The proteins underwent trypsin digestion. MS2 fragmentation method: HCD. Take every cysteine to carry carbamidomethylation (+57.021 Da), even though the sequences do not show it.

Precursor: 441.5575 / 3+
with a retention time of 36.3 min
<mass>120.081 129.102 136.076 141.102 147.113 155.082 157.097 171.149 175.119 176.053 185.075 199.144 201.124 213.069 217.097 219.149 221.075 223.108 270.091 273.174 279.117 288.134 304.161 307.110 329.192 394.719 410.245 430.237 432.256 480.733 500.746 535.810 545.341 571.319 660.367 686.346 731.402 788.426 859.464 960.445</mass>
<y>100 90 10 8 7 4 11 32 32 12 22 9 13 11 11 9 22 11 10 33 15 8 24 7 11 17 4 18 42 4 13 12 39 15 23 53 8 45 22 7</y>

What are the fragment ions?
immonium F (120.081) | a2 (129.102) | b2 (157.097) | y1 (175.119) | y4^2 (273.174) | y7^2 (394.719) | y8^2 (430.237) | y3 (432.256) | y4 (545.341) | y5 (660.367) | y6 (731.402) | y7 (788.426) | y8 (859.464)

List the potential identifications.
GVFCAGADLKER, 99%